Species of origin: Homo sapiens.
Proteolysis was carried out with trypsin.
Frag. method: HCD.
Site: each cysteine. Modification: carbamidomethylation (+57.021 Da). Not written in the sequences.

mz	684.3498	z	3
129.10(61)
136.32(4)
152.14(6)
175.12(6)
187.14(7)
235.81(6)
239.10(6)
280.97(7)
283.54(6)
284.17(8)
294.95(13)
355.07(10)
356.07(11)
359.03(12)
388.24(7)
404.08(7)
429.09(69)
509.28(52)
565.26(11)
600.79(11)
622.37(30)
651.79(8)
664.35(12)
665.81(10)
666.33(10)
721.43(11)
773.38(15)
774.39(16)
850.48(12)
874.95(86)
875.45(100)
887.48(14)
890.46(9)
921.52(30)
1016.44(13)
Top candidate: (carb)-MKPGATGESDLAEVLPQHK [90%]
Formula: C87H143N25O30S
Precursor error: +6.0 ppm
Explained intensity: 57%
Cleavages seen: 7 of 18
Protein match: Acyl-CoA dehydrogenase family member 11 (ACAD11, Q709F0)
Location: 1-19
Organism: Homo sapiens
Measured neutral mass: 2050.028 Da
Residues whose order the peaks leave open: M1-K2, P3-L11, P16-Q17, H18-K19
Identified fragments: {"284.17": "y2", "509.28": "y4", "622.37": "y5", "721.43": "y6", "850.48": "y7", "921.52": "y8", "874.95": "y17++", "665.81": "b13++", "129.10": "y1-H2O", "875.45": "y17++ isotope"}